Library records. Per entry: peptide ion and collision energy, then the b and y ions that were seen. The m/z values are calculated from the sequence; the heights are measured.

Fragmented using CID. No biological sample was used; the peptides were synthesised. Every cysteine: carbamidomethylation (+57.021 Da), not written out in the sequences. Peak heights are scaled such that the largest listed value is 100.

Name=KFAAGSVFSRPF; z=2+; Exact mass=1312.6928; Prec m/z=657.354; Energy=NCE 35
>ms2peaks
• 1038.5367 — 100 "y10",
• 896.4625 — 78 "y8",
• 1185.6051 — 70 "y11",
• 967.4996 — 56 "y9",
• 839.4410 — 28 "y7",
• 752.4090 — 28 "y6",
• 506.2722 — 20 "y4",
• 1051.5684 — 20 "b10",
• 526.2878 — 20 "b10++",
• 574.8142 — 17 "b11++",
• 263.1390 — 14 "y2",
• 418.2449 — 13 "b4",
• 419.2401 — 9 "y3",
• 808.4352 — 8 "b8",
• 347.2078 — 8 "b3",
• 276.1707 — 8 "b2",
• 475.2664 — 8 "b5",
• 562.2984 — 6 "b6",
• 895.4672 — 5 "b9",
• 593.3062 — 5 "y11++",
• 661.3668 — 4 "b7",
• 420.2242 — 1 "y7++",
• 1148.6211 — 1 "b11",
• 519.7720 — 1 "y10++",
• 653.3406 — 1 "y5",
• 331.1870 — 1 "b7++",
• 484.2534 — 1 "y9++",
• 448.2372 — 1 "b9++",
• 448.7349 — 1 "y8++"

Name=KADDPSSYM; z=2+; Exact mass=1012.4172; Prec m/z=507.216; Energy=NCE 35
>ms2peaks
• 864.3734 — 100 "b8",
• 701.3101 — 40 "b7",
• 313.1216 — 32 "y2",
• 430.1932 — 22 "b4",
• 814.2924 — 19 "y7",
• 584.2385 — 19 "y5",
• 432.6903 — 16 "b8++",
• 150.0583 — 14 "y1",
• 614.2780 — 10 "b6",
• 699.2654 — 6 "y6",
• 400.1537 — 5 "y3",
• 315.1663 — 3 "b3",
• 487.1857 — 2 "y4",
• 527.2460 — 1 "b5",
• 200.1394 — 1 "b2",
• 885.3295 — 1 "y8",
• 307.6426 — 1 "b6++",
• 351.1587 — 1 "b7++",
• 264.1266 — 1 "b5++"

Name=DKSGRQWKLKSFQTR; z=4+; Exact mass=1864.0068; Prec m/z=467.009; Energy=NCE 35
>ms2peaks
• 541.3022 — 100 "y13+++",
• 404.2252 — 10 "y3",
• 638.3256 — 9 "y5",
• 429.7145 — 9 "b7++",
• 409.9034 — 8 "b10+++",
• 441.2507 — 6 "y10+++",
• 493.2844 — 6 "y11+++",
• 551.2936 — 4 "y4",
• 614.3515 — 3 "b10++",
• 440.2560 — 3 "y7++",
• 276.1505 — 2 "y4++",
• 276.1666 — 2 "y2",
• 550.3040 — 2 "b9++",
• 244.1292 — 2 "b2",
• 504.3035 — 2 "y8++",
• 383.7140 — 2 "y6++",
• 493.7620 — 1 "b8++",
• 766.4206 — 1 "y6",
• 398.5645 — 1 "y9+++",
• 597.3431 — 1 "y9++",
• 530.6231 — 1 "b13+++",
• 175.1190 — 1 "y1",
• 487.9369 — 1 "b12+++",
• 319.6665 — 1 "y5++",
• 388.1827 — 1 "b4",
• 367.2051 — 1 "b9+++",
• 331.1612 — 1 "b3",
• 584.0005 — 1 "y14+++",
• 879.5047 — 1 "y7",
• 564.3057 — 1 "b14+++",
• 661.3724 — 1 "y10++",
• 657.8675 — 1 "b11++",
• 672.3423 — 1 "b6",
• 272.6455 — 1 "b5++",
• 858.4217 — 1 "b7",
• 731.4017 — 1 "b12++",
• 293.8398 — 1 "y7+++",
• 795.4310 — 1 "b13++",
• 986.5167 — 1 "b8",
• 336.5381 — 1 "y8+++",
• 336.6748 — 1 "b6++",
• 1099.6007 — 1 "b9",
• 512.2916 — 1 "y12+++",
• 811.4497 — 1 "y13++",
• 182.0994 — 1 "b5+++",
• 224.7856 — 1 "b6+++",
• 166.0842 — 1 "b3++",
• 194.5950 — 1 "b4++",
• 256.1451 — 1 "y6+++",
• 1193.6790 — 1 "y9",
• 875.4972 — 1 "y14++",
• 739.4230 — 1 "y11++"

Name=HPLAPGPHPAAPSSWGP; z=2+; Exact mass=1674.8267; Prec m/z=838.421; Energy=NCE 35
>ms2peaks
• 780.8890 — 100 "b16++",
• 769.8912 — 99 "y16++",
• 772.3624 — 73 "y8",
• 1441.7223 — 61 "y15",
• 752.3782 — 52 "b15++",
• 1257.6011 — 52 "y13",
• 807.4260 — 50 "b8",
• 630.2882 — 48 "y6",
• 1046.5530 — 42 "b11",
• 1328.6382 — 41 "y14",
• 869.4152 — 39 "y9",
• 721.3647 — 17 "y15++",
• 701.3253 — 16 "y7",
• 419.2401 — 14 "b4",
• 1103.5269 — 10 "y11",
• 664.8228 — 10 "y14++",
• 975.5159 — 10 "b10",
• 573.3143 — 9 "b6",
• 629.3042 — 8 "y13++",
• 659.3386 — 7 "b14++",
• 1160.5483 — 7 "y12",
• 670.3671 — 6 "b7",
• 235.1190 — 5 "b2",
• 446.2034 — 4 "y4",
• 359.1714 — 4 "y3",
• 1317.6698 — 4 "b14",
• 1230.6378 — 3 "b13",
• 516.2929 — 3 "b5",
• 523.7802 — 2 "b11++",
• 1006.4741 — 2 "y10",
• 1538.7750 — 2 "y16",
• 904.4788 — 2 "b9",
• 348.2030 — 2 "b3",
• 1503.7491 — 2 "b15",
• 1560.7706 — 1 "b16",
• 615.8226 — 1 "b13++",
• 552.2671 — 1 "y11++",
• 1143.6058 — 1 "b12",
• 533.2354 — 1 "y5",
• 488.2616 — 1 "b10++",
• 404.2166 — 1 "b8++",
• 580.7778 — 1 "y12++"

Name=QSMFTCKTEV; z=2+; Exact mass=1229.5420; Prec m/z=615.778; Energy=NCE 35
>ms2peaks
• 557.2388 — 100 "b9++",
• 737.3498 — 56 "y6",
• 884.4182 — 22 "y7",
• 636.3021 — 21 "y5",
• 476.2715 — 20 "y4",
• 1015.4587 — 14 "y8",
• 494.2068 — 10 "b4",
• 492.7175 — 9 "b8++",
• 984.4277 — 8 "b8",
• 883.3801 — 8 "b7",
• 347.1384 — 8 "b3",
• 442.1937 — 7 "b7++",
• 442.7128 — 7 "y7++",
• 508.2330 — 6 "y8++",
• 348.1765 — 6 "y3",
• 216.0979 — 4 "b2",
• 755.2851 — 4 "b6",
• 247.1288 — 4 "y2",
• 1113.4703 — 3 "b9",
• 369.1786 — 3 "y6++",
• 595.2545 — 3 "b5",
• 1102.4907 — 3 "y9"

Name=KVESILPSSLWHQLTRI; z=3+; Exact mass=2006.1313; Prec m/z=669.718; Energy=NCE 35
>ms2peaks
• 890.4912 — 100 "y15++",
• 940.0255 — 92 "y16++",
• 725.9119 — 53 "y12++",
• 825.9699 — 42 "y14++",
• 767.4523 — 40 "y6",
• 767.4662 — 40 "b7",
• 630.3933 — 36 "y5",
• 953.5316 — 20 "y7",
• 1337.7324 — 19 "y11",
• 941.5302 — 18 "b9",
• 502.3347 — 16 "y4",
• 384.2298 — 14 "y6++",
• 384.2367 — 14 "b7++",
• 782.4539 — 14 "y13++",
• 1054.6143 — 11 "b10",
• 620.8435 — 11 "y10++",
• 620.8505 — 11 "b11++",
• 557.3293 — 10 "b5",
• 753.4092 — 10 "b13++",
• 1240.6797 — 9 "y10",
• 1240.6936 — 9 "b11",
• 389.2507 — 8 "y3",
• 477.2694 — 8 "y7++",
• 577.3275 — 8 "y9++",
• 689.3799 — 6 "b12++",
• 860.4750 — 5 "b15++",
• 288.2030 — 5 "y2",
• 357.2133 — 5 "b3",
• 809.9512 — 4 "b14++",
• 1066.6156 — 3 "y8",
• 228.1707 — 3 "b2",
• 533.8115 — 2 "y8++",
• 1153.6477 — 2 "y9",
• 444.2453 — 2 "b4",
• 854.4982 — 2 "b8",
• 938.5256 — 2 "b16++",
• 527.8108 — 2 "b10++",
• 1450.8165 — 1 "y12",
• 315.7003 — 1 "y5++",
• 471.2687 — 1 "b9++",
• 195.1290 — 1 "y3++",
• 279.1683 — 1 "b5++",
• 1377.7526 — 1 "b12",
• 669.3699 — 1 "y11++",
• 1650.9326 — 1 "y14"

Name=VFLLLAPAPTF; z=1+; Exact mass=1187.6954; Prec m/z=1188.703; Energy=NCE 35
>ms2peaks
• 532.2766 — 100 "y5",
• 1023.6237 — 61 "b10",
• 825.5233 — 56 "b8",
• 657.4334 — 45 "b6",
• 603.3137 — 31 "y6",
• 364.1867 — 17 "y3",
• 754.4861 — 11 "b7",
• 716.3978 — 11 "y7",
• 586.3963 — 6 "b5",
• 829.4818 — 4 "y8",
• 942.5659 — 4 "y9",
• 922.5760 — 3 "b9",
• 473.3122 — 3 "b4",
• 435.2238 — 2 "y4",
• 1089.6343 — 1 "y10",
• 360.2282 — 1 "b3"

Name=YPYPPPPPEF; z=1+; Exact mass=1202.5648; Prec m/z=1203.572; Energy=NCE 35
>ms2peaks
• 780.3926 — 100 "y7",
• 586.2871 — 93 "y5",
• 683.3399 — 84 "y6",
• 489.2344 — 55 "y4",
• 943.4560 — 30 "y8",
• 392.1816 — 9 "y3",
• 1038.4932 — 7 "b9",
• 715.3450 — 5 "b6",
• 618.2922 — 4 "b5",
• 812.3978 — 1 "b7",
• 1040.5088 — 1 "y9",
• 521.2394 — 1 "b4",
• 909.4505 — 1 "b8",
• 424.1867 — 1 "b3"